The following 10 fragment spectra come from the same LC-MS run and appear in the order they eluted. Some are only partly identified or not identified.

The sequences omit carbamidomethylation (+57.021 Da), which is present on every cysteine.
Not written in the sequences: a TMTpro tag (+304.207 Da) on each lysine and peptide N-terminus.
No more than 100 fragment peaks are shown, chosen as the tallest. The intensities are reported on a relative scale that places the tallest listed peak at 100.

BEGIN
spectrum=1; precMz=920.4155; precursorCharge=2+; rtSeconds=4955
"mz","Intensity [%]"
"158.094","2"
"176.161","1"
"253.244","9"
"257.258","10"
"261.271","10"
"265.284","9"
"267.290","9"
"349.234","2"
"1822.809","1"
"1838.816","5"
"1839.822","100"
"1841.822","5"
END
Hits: {"FFSSGCCQCQVR": "uncertain, 60%"}
What each peak is:
1839.822 p
158.094 y1-NH3

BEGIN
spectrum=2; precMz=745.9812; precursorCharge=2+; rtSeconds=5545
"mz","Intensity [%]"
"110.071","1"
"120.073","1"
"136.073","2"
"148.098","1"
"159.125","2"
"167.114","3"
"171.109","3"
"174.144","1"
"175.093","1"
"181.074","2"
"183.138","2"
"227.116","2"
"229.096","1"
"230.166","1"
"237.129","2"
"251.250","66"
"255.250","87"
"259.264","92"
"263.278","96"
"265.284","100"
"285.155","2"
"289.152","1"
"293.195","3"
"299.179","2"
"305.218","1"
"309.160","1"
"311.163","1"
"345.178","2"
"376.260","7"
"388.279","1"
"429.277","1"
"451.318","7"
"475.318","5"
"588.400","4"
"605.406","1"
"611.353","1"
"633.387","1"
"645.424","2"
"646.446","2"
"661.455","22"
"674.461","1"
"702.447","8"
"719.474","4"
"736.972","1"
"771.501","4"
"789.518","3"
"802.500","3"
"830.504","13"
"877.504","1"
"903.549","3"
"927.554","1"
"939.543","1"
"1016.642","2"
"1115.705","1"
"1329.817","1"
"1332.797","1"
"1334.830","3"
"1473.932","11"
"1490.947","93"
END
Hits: {"AVLNQPLK": "probable, 90%"}
Chemical formula: C56[13C]14H121N13[15N]4O17
What each peak is:
1490.947 p
661.455 y3
830.504 b5
702.447 b4
451.318 y1
475.318 b2
588.400 b3
771.501 y4-H2O
789.518 y4
903.549 y5
1016.642 y6
736.972 p-H2O²⁺
1115.705 y7
927.554 b6

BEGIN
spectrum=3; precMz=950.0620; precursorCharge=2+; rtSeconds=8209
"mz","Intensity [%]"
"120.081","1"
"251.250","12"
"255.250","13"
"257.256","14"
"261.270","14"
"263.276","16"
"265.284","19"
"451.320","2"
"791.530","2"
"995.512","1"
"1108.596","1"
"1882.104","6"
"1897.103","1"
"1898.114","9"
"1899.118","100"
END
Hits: {"EANGTFALNLLK": "probable, 90%"}
Chemical formula: C74[13C]14H145N17[15N]4O24
What each peak is:
1899.118 p
791.530 y4
451.320 y1
995.512 b7
1108.596 b8
120.081 Imm-F

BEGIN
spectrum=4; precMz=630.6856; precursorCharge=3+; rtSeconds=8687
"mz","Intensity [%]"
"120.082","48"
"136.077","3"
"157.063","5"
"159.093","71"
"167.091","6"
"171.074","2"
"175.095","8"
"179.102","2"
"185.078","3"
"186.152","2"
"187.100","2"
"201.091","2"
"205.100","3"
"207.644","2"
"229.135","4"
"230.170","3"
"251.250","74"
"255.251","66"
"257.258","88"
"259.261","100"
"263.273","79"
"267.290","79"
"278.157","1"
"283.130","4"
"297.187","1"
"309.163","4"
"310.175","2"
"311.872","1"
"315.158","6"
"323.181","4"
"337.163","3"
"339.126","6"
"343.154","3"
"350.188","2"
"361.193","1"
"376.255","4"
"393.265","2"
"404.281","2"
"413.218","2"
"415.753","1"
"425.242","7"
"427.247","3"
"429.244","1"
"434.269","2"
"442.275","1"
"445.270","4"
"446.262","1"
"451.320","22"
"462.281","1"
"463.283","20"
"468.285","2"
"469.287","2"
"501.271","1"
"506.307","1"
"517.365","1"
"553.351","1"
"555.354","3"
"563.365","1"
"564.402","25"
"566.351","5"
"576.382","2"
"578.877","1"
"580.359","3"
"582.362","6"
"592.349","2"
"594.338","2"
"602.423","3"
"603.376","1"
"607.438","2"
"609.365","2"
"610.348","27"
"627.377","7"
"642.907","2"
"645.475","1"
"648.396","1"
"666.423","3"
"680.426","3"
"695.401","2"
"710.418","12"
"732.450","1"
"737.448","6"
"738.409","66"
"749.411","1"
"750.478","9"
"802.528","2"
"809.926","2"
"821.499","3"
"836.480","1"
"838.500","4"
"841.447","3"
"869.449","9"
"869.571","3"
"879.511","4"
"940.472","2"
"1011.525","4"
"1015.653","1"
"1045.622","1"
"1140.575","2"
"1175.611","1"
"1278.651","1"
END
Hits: {"ASFQMAAEWLK": "secure, 99%"}
Chemical formula: C75[13C]14H138N16[15N]4O22S
What each peak is:
159.093 Imm-W
738.409 b4
120.082 Imm-F
610.348 b3
564.402 y2
451.320 y1
463.283 b2
710.418 a4
750.478 y3
869.449 b5
582.362 a3
1011.525 b7
879.511 y4
376.255 b1
445.270 b2-H2O
940.472 b6
1140.575 b8
592.349 b3-H2O

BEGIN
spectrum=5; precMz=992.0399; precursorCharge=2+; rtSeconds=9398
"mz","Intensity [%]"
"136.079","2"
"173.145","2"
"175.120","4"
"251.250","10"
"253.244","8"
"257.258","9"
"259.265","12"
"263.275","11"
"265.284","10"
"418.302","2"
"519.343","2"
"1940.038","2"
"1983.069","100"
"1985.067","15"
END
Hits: {"LTPLYPMLFGGGQER": "uncertain, 60%"}
What each peak is:
1983.069 p
175.120 y1
519.343 b2
418.302 b1

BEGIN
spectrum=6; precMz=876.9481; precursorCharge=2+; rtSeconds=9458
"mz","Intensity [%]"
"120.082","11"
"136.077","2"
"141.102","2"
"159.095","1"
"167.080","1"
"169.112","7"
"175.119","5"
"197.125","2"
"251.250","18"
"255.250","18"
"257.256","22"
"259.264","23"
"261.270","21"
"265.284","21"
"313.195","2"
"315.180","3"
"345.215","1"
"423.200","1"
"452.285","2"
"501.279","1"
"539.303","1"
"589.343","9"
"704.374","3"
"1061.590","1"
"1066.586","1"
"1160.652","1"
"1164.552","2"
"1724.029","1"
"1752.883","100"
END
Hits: {"FSTFFDDAPVFR": "probable, 90%"}
Chemical formula: C78[13C]7H118N16[15N]2O22
What each peak is:
1752.883 p
120.082 Imm-F
589.343 y5
175.119 y1
704.374 y6
1164.552 b7
452.285 b1
501.279 y4-NH3

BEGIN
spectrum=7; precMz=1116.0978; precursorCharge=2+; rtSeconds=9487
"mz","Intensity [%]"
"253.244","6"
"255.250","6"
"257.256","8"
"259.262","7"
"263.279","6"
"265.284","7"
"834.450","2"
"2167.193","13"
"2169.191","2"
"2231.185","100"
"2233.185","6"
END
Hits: {"LAM(+15.99)QEFMILPVGASTFR": "outside chance, 30%", "LAMQEFM(+15.99)ILPVGASTFR": "outside chance, 25%"}
Same sequence; the site is what is uncertain.
What each peak is for the first candidate:
2231.185 p
834.450 y8

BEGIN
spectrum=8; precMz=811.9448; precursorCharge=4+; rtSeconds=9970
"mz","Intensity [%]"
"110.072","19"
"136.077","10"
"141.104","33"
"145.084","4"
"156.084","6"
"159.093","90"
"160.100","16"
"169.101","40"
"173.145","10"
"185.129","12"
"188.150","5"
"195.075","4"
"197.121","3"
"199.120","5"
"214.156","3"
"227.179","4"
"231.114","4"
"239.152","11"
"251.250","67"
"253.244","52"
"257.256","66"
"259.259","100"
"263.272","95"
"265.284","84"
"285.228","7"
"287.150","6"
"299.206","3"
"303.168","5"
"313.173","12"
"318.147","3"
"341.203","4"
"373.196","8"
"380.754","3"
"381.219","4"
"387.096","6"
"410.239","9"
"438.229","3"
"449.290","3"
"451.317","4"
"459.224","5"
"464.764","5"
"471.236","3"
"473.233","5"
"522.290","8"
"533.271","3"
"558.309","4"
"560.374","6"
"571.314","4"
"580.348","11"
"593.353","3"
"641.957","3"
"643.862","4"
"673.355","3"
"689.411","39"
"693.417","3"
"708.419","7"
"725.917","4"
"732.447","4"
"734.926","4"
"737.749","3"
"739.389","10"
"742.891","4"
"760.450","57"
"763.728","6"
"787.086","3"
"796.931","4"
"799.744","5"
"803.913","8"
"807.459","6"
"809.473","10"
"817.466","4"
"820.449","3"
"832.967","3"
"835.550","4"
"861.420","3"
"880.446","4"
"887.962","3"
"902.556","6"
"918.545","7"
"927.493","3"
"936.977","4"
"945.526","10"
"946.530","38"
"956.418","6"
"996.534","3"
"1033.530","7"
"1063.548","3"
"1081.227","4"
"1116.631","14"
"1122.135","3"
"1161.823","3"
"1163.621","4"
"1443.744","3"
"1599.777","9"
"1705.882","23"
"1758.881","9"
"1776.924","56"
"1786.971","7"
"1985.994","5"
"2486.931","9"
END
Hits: {"AALEAWPALQIAVENGFGGVHTQEK": "secure, 99%"}
Chemical formula: C135[13C]14H232N34[15N]4O42
What each peak is:
159.093 Imm-W
760.450 b5
1776.924 y14
689.411 b4
946.530 b6
1705.882 y13
110.072 Imm-H
739.389 y11²⁺
809.473 y4
410.239 int(PALQ)
1758.881 y14-H2O
803.913 y12²⁺
708.419 y3
560.374 b3
807.459 p-H2O⁴⁺
464.764 y5-H2O²⁺
571.314 y8-H2O²⁺
880.446 y14-NH3²⁺
936.977 y15-NH3²⁺
451.317 y1
673.355 y16³⁺

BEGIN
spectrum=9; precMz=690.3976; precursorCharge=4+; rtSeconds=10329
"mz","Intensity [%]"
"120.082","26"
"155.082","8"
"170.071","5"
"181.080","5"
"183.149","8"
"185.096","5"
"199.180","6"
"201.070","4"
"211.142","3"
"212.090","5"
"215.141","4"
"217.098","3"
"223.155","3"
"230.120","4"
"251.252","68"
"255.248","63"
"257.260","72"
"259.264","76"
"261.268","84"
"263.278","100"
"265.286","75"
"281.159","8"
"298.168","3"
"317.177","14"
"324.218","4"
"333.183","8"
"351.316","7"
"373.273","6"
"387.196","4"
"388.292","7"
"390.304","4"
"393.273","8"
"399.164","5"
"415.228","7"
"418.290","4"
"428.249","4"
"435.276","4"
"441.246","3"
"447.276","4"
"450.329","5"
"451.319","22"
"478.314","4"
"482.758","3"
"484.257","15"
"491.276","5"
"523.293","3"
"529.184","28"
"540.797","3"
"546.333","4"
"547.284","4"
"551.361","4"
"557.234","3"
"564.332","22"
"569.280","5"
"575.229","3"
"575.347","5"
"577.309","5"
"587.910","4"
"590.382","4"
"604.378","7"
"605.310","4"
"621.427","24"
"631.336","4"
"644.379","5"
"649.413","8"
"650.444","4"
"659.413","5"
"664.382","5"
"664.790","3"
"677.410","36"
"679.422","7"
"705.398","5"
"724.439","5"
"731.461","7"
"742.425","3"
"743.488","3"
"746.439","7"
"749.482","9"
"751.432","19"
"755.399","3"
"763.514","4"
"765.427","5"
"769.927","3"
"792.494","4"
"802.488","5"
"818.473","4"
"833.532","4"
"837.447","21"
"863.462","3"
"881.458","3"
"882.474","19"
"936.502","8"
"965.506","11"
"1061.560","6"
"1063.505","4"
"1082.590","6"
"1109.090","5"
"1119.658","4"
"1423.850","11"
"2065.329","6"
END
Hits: {"TASLCQLESFQTLLIQAVK": "probable, 90%"}
Chemical formula: C111[13C]14H210N26[15N]4O36S
Taxon: Cricetulus griseus
What each peak is:
677.410 b4
120.082 Imm-F
621.427 y3
564.332 b3
451.319 y1
837.447 b5
965.506 b6
749.482 y4
1061.560 b7-NH3
724.439 y10-NH3²⁺

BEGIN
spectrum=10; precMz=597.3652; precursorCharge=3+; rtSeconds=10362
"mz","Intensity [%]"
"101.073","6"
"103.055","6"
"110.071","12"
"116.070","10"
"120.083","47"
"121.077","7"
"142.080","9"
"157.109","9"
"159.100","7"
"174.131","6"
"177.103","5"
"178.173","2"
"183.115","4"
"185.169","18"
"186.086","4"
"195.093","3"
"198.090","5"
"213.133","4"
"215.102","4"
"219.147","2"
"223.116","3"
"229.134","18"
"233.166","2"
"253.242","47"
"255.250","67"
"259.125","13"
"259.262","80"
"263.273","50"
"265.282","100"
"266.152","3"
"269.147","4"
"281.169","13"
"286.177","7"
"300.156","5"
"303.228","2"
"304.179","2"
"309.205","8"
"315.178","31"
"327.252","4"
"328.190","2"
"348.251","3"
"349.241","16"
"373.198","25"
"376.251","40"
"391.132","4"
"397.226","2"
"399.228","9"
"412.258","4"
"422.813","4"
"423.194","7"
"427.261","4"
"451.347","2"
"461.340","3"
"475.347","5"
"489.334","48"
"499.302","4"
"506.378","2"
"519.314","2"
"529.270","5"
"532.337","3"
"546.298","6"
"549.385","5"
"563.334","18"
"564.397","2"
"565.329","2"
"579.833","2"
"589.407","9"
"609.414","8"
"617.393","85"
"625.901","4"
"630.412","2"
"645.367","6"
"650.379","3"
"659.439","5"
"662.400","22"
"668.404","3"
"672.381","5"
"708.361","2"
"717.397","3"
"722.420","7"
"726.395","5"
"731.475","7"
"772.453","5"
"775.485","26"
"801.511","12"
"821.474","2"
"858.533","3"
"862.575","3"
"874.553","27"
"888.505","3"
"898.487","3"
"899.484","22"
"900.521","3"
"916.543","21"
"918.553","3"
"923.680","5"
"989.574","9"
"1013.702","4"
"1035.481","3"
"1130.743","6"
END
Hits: {"ALQLADVIVLFGAR": "secure, 99%"}
Chemical formula: C77[13C]7H141N19[15N]2O21
What each peak is:
617.393 b3
489.334 b2
120.083 Imm-F
376.251 b1
874.553 y8
775.485 y7
662.400 y6
916.543 b6
229.134 y2-NH3
563.334 y5
801.511 b5
157.109 y1-H2O
989.574 y9
589.407 a3
546.298 y5-NH3
645.367 y6-NH3
300.156 int(LAD)
348.251 a1
461.340 a2

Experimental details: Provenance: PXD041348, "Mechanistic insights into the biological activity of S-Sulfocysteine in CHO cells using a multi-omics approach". Biological source: Cricetulus griseus. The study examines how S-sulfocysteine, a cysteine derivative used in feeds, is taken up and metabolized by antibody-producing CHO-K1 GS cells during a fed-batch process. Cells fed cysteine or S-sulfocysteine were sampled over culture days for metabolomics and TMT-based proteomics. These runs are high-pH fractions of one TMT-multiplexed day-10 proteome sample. Recorded for this sample: run type: fraction series; strain: CHO-K1 GS; material: cells; extract: tryptic peptides, high pH reversed-phase fraction; fraction: fraction 4. Digestion was done with trypsin. Tandem mass spectra were obtained on timsTOF Pro.